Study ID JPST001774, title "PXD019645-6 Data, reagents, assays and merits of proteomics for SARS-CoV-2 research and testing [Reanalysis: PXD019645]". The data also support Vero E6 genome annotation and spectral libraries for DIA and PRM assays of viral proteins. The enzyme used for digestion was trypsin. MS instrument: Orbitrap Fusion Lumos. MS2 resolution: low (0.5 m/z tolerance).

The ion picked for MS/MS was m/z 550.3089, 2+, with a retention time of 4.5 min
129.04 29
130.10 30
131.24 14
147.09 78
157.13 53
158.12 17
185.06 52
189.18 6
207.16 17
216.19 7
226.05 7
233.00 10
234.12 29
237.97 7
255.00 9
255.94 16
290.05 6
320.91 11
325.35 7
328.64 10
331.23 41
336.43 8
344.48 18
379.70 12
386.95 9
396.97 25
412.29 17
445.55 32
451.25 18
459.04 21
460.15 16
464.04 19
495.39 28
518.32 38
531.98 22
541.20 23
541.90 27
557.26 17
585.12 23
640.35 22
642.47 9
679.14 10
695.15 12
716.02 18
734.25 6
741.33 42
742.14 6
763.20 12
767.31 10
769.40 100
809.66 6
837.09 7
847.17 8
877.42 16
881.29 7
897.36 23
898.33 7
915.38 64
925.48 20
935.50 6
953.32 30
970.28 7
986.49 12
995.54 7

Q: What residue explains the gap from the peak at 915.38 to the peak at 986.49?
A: The interval measures 71.11 and matches alanine (A), residue mass 71.04.

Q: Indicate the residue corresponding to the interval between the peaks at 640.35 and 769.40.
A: The gap amounts to 129.05; the matching residue is glutamate (E) at residue mass 129.04.

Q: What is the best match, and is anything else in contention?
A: LAALRDEPSK 0.99

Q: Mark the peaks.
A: 129.04 is y1-H2O; 130.10 is y1-NH3; 147.09 is y1; 157.13 is a2; 185.06 is b2; 216.19 is y2-H2O; 234.12 is y2; 331.23 is y3; 541.20 is parent-H2O(2+); 557.26 is y5-H2O; 640.35 is b6; 769.40 is b7; 915.38 is y8; 925.48 is a9; 935.50 is b9-H2O; 986.49 is y9

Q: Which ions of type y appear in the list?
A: y1, y2, y3, y8 and y9.

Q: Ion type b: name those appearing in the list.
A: b2, b6 and b7.